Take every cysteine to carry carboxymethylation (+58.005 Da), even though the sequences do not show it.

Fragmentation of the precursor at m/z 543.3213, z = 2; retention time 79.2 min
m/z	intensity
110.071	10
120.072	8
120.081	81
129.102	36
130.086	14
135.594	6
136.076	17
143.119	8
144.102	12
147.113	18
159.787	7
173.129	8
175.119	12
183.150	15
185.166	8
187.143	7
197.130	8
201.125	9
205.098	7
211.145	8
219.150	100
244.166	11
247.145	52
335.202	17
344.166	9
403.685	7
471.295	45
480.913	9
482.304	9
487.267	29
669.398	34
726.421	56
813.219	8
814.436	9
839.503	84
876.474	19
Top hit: FVLGPTPVQK
Probability correct: 99%
Formula: C52H84N12O13
Precursor error: -0.0 ppm
Intensity explained: 69%
Backbone bonds with an ion: 5 of 9
Species: Homo sapiens
Residues whose order the peaks leave open: F1-V2, P5-T6, P7-Q9
Fragment ions: y1 (147.113) | y4 (471.295) | y6 (669.398) | y6++ (335.202) | y7 (726.421) | y8 (839.503) | b2 (247.145) | y1-H2O (129.102) | y1-NH3 (130.086) | a2 (219.150) | internal PV (197.130) | Imm-F (120.081)

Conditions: Species: Homo sapiens. Sample conditions: material: immortalized podocytes, streptavidin pulldown; treatment: BioID bait Rac1; genotype: nucleotide-free mutant. Protein digestion was performed with trypsin. Instrument of acquisition: Orbitrap Fusion.